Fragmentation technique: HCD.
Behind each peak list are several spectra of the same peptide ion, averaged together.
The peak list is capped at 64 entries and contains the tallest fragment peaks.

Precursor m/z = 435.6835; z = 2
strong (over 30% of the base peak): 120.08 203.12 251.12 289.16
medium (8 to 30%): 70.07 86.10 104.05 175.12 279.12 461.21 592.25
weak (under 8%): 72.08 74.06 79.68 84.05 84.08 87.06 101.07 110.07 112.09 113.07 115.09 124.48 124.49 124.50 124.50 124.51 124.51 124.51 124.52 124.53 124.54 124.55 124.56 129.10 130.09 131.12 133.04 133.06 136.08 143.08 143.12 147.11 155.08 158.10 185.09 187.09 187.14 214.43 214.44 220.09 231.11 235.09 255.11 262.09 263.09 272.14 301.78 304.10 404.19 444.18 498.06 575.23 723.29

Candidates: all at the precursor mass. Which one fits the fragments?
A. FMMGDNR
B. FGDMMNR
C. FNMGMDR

A, which is FMMGDNR.

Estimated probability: 99%
Peak labels: 87.06 (imm(N)), 104.05 (imm(M)), 112.09 (imm(R-NH3)), 120.08 (imm(F)), 175.12 (y1), 235.09 (MM-CO internal), 251.12 (a2), 263.09 (MM internal), 272.14 (y2-NH3), 279.12 (b2), 289.16 (y2), 304.10 (MGD internal), 404.19 (y3), 444.18 (y4-NH3), 461.21 (y4), 575.23 (y5-NH3), 592.25 (y5), 723.29 (y6)